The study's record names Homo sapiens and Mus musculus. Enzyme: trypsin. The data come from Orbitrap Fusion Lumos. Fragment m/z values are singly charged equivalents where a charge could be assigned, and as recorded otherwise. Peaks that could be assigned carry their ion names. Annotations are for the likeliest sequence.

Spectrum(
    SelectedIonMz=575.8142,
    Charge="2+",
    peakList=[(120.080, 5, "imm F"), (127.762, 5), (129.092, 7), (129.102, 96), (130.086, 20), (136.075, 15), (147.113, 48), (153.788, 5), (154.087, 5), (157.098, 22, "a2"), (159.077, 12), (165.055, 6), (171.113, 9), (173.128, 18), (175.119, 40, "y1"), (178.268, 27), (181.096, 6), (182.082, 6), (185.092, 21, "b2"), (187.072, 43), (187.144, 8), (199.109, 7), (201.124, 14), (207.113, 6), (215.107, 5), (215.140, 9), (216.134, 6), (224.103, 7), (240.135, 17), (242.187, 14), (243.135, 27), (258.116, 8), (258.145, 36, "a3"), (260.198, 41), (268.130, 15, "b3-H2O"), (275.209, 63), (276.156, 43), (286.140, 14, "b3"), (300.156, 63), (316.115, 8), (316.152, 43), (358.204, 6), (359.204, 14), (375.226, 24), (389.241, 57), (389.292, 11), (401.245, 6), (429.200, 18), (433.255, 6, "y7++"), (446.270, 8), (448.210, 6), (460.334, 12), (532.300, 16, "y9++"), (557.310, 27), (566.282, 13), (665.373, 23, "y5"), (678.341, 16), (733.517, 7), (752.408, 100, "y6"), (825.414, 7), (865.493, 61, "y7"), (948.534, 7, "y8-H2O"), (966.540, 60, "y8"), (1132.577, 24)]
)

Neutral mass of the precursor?
1149.614 Da, i.e. (m/z − 1.00728) × 2.

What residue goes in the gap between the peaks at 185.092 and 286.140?
The gap amounts to 101.048; the matching residue is threonine (T) at residue mass 101.048.

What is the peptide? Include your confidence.
SPTLSSQFKR (prob. 0.99)

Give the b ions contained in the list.
b2 and b3.

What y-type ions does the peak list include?
y1, y5, y6, y7, y8 and y9.

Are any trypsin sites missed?
Total missed: 1 (after K9).

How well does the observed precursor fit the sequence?
With a calculated m/z of 575.8144, the error comes to -0.3 ppm.